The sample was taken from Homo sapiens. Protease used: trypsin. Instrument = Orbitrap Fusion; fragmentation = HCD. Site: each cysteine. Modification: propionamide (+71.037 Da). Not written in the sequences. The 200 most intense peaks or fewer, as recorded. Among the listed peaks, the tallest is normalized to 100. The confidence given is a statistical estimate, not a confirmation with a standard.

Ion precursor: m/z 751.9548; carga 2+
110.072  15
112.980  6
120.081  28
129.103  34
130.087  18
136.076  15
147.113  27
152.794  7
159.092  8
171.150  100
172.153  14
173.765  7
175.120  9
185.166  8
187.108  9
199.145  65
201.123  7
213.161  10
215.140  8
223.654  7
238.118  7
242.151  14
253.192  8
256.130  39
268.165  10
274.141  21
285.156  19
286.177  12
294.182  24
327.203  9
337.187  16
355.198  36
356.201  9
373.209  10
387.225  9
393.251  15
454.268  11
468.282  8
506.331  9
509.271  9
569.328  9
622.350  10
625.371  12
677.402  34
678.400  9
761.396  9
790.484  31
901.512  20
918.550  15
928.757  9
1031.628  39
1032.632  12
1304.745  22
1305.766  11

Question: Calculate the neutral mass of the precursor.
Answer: The m/z less the proton mass (1.00728), all multiplied by 2, is 1501.895 Da.

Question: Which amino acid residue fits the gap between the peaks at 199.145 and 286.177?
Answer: They sit 87.032 apart, and that matches serine (S) (residue mass 87.032).

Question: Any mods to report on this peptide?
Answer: No, none.

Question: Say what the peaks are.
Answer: 147.113 -> y1 +K | 294.182 -> y2 +F | 393.251 -> y3 +V | 506.331 -> y4 +I | 677.402 -> y6 +GN | 790.484 -> y7 +L | 918.550 -> y8 +Q | 1031.628 -> y9 +L | 199.145 -> b2 +VV | 286.177 -> b3 +S | 373.209 -> b4 +S | 129.103 -> y1-H2O | 130.087 -> y1-NH3 | 901.512 -> y8-NH3 | 268.165 -> b3-H2O | 355.198 -> b4-H2O | 454.268 -> b5-H2O | 171.150 -> a2 | 185.166 -> internal VL-CO | 187.108 -> internal VS | 213.161 -> internal VL | 242.151 -> internal LQ | 256.130 -> internal VSS-H2O | 274.141 -> internal VSS | 285.156 -> internal LGN | 327.203 -> internal NIV | 387.225 -> internal SSVL | 120.081 -> immonium F | 172.153 -> a2 M+1 | 356.201 -> b4-H2O M+1 | 678.400 -> y6 M+1 | 1032.632 -> y9 M+1

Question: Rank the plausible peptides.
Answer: VVSSVLQLGNIVFK [almost certain, 99%]

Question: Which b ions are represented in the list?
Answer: b2, b3 and b4.